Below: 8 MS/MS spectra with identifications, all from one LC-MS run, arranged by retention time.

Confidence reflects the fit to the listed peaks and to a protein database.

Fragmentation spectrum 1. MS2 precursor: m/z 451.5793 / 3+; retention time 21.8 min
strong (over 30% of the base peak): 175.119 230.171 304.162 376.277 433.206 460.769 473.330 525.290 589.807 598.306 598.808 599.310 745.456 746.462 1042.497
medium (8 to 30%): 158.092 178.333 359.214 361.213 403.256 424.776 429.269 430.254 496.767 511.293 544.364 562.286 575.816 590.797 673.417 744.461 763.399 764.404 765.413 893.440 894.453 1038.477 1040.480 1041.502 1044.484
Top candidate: [TMT6plex]-MSK[TMT6plex]DEER
Posterior probability: 99%
Elemental formula: C50[13C]8H99N13[15N]2O19S
Explained intensity: 40%
Observed mass: 1351.716 Da
Peak annotations: 158.092 y1-NH3 | 175.119 y1 | 230.171 intact tag | 304.162 y2 | 361.213 b1 | 403.256 b3(2+) | 433.206 y3 | 460.769 b4(2+) | 496.767 y6(2+) | 525.290 b5(2+) | 589.807 b6(2+)

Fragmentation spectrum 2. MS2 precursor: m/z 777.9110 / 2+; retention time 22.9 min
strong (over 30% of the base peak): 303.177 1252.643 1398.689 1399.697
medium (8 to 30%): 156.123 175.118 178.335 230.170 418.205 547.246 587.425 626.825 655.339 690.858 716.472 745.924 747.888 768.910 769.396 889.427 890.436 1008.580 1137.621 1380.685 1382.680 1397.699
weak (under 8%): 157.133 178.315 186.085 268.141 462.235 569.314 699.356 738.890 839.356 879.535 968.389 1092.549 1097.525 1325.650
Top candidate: [TMT6plex]-K[TMT6plex]EYEEDGAR
Posterior probability: 99%
Elemental formula: C61[13C]8H109N15[15N]2O23
Explained intensity: 59%
Protein match: Alpha-centractin (ACTR1A, P61163)
Position in protein: 361-369
Species: Homo sapiens
Observed mass: 1553.807 Da
Peak annotations: 175.118 y1 | 230.170 intact tag | 303.177 y3 | 418.205 y4 | 547.246 y5 | 569.314 b5(2+) | 587.425 b1 | 626.825 b6(2+) | 655.339 b7(2+) | 690.858 b8(2+) | 716.472 b2 | 768.910 precursor-H2O(2+) | 769.396 precursor-NH3(2+) | 839.356 y7 | 879.535 b3 | 968.389 y8 | 1008.580 b4 | 1137.621 b5 | 1252.643 b6 | 1380.685 b8

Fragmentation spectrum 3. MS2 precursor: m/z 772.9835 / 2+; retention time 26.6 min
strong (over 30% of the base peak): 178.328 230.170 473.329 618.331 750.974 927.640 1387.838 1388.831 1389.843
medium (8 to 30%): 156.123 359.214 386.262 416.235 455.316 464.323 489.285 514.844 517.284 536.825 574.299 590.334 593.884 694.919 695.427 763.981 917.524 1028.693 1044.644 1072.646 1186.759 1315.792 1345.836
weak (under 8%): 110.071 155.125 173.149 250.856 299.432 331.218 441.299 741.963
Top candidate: [TMT6plex]-EGTTPK[TMT6plex]PK[TMT6plex]
Posterior probability: 99%
Elemental formula: C61[13C]12H124N13[15N]3O19
Explained intensity: 52%
Protein match: Large ribosomal subunit protein eL37 (RPL37, P61927)
Position in protein: 80-87
Species: Homo sapiens
Observed mass: 1543.952 Da
Peak annotations: 230.170 intact tag | 331.218 a1 | 359.214 b1 | 416.235 b2 | 455.316 y2-H2O | 464.323 y4(2+) | 473.329 y2 | 489.285 a3 | 514.844 y5(2+) | 517.284 b3 | 536.825 b6(2+) | 590.334 a4 | 593.884 y7(2+) | 618.331 b4 | 763.981 precursor-H2O(2+) | 927.640 y4 | 1028.693 y5 | 1044.644 a6 | 1072.646 b6 | 1186.759 y7

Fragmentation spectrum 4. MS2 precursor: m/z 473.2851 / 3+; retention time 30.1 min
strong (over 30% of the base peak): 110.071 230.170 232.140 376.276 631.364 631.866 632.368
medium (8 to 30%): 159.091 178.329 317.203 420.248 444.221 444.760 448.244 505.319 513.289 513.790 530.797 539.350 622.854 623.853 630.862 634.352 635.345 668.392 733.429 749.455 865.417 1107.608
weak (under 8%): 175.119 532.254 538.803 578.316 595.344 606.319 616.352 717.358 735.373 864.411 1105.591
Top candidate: [TMT6plex]-LGREVEEK[TMT6plex]
Posterior probability: 99%
Elemental formula: C56[13C]8H110N14[15N]2O19
Explained intensity: 29%
Protein match: Lon protease homolog, mitochondrial (LONP1, P36776)
Position in protein: 379-386
Species: Homo sapiens
Observed mass: 1416.833 Da
Peak annotations: 230.170 intact tag | 376.276 y1 | 505.319 y2 | 539.350 b3-NH3 | 616.352 y3-H2O | 634.352 y3 | 668.392 b4-NH3 | 733.429 y4

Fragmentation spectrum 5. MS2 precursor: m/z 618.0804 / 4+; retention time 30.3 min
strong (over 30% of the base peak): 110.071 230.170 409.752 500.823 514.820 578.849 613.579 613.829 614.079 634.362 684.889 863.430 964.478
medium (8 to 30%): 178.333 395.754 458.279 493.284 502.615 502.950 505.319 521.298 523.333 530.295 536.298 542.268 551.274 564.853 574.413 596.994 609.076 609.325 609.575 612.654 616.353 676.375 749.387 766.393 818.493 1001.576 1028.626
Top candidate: [TMT6plex]-K[TMT6plex]AC[Carbamidomethyl]PLQPDHTNDEK[TMT6plex]E
Posterior probability: 99%
Elemental formula: C97[13C]12H176N25[15N]3O34S
Explained intensity: 76%
Protein match: PCNA-associated factor (PCLAF, Q15004)
Position in protein: 97-111
Species: Homo sapiens
Observed mass: 2468.292 Da
Peak annotations: 110.071 immonium H | 230.170 intact tag | 409.752 b3(2+) | 458.279 b4(2+) | 502.615 b9(3+) | 502.950 b9(3+) M+1 | 505.319 y2 | 514.820 b5(2+) | 536.298 b10(3+) | 542.268 y7-H2O(2+) | 551.274 y7(2+) | 578.849 b6(2+) | 612.654 b12(3+) | 613.579 precursor-H2O(4+) | 613.829 precursor-NH3(4+) | 614.079 precursor-NH3(4+) M+1 | 616.353 y3-H2O | 634.362 y3 | 676.375 b8-NH3(2+) | 684.889 b8(2+) | 749.387 y4 | 818.493 b3 | 863.430 y5 | 964.478 y6 | 1028.626 b5

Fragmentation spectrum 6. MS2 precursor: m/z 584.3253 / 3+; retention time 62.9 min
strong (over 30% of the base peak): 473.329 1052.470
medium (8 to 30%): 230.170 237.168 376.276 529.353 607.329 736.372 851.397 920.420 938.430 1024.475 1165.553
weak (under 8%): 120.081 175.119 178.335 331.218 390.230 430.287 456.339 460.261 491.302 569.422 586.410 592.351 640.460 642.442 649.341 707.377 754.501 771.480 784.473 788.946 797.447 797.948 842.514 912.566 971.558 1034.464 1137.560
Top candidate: [TMT6plex]-ETFEDSNLIPK[TMT6plex]
Posterior probability: 98%
Elemental formula: C73[13C]8H129N15[15N]2O25
Explained intensity: 73%
Protein match: Asparagine synthetase [glutamine-hydrolyzing] (ASNS, P08243)
Position in protein: 450-460
Species: Homo sapiens
Observed mass: 1749.954 Da
Peak annotations: 120.081 immonium F | 230.170 intact tag | 237.168 y2(2+) | 331.218 a1 | 376.276 y1 | 460.261 b2 | 473.329 y2 | 586.410 y3 | 607.329 b3 | 736.372 b4 | 851.397 b5 | 920.420 b6-H2O | 938.430 b6 | 1024.475 a7 | 1034.464 b7-H2O | 1052.470 b7 | 1137.560 a8 | 1165.553 b8

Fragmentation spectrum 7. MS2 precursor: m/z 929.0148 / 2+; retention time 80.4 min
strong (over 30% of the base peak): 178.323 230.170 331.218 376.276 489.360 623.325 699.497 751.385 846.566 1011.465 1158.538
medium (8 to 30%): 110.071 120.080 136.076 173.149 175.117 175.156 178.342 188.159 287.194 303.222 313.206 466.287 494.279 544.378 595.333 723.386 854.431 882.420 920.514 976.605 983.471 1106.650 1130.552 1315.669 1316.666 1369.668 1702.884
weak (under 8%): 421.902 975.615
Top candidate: [TMT6plex]-TYEQMEFPLLK[TMT6plex]
Posterior probability: 99%
Elemental formula: C81[13C]8H139N15[15N]2O23S
Explained intensity: 72%
Protein match: Activity-dependent neuroprotector homeobox protein (ADNP, Q9H2P0)
Position in protein: 718-728
Species: Homo sapiens
Observed mass: 1856.015 Da
Peak annotations: 120.080 immonium F | 136.076 immonium Y | 230.170 intact tag | 303.222 a1 | 331.218 b1 | 376.276 y1 | 466.287 a2 | 489.360 y2 | 494.279 b2 | 595.333 a3 | 623.325 b3 | 699.497 y4 | 723.386 a4 | 751.385 b4 | 846.566 y5 | 854.431 a5 | 882.420 b5 | 975.615 y6 | 983.471 a6 | 1011.465 b6 | 1106.650 y7 | 1158.538 b7

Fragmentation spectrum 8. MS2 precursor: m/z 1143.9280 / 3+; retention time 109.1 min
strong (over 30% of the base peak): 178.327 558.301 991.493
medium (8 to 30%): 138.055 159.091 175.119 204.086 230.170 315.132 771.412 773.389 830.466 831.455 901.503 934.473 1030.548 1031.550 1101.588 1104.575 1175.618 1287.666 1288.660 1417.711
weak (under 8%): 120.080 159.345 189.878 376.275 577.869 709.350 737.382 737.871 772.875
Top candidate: [Acetyl]-MEAVK[TMT6plex]AEAWEGAAVAQDLLALGYGGVPGAASR
Posterior probability: 90%
Elemental formula: C149[13C]4H242N39[15N]O47S
Explained intensity: 56%
Protein match: Protein FAM98C (FAM98C, Q17RN3)
Position in protein: 1-32
Species: Homo sapiens
Observed mass: 3428.762 Da
Peak annotations: 159.091 immonium W | 175.119 y1 | 230.170 intact tag | 315.132 AQD internal | 558.301 y6 | 771.412 y9 | 772.875 b12(2+) | 830.466 b5 | 901.503 b6 | 934.473 y10 | 991.493 y11 | 1030.548 b7 | 1031.550 b7 M+1 | 1101.588 b8 | 1104.575 y12 | 1175.618 y13 | 1287.666 b9

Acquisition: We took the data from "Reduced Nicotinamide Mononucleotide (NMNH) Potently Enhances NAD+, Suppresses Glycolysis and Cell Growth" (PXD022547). The sample was sourced from Homo sapiens. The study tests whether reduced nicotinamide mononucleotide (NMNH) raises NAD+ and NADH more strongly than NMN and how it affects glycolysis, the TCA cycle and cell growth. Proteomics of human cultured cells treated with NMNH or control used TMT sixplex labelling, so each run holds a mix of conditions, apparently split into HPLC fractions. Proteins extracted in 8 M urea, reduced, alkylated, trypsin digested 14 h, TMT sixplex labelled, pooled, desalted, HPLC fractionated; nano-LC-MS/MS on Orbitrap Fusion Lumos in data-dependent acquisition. Sample details: material: cultured cells. Digestion of the proteins employed trypsin. MS2 spectra: HCD, acquired on Orbitrap Fusion Lumos.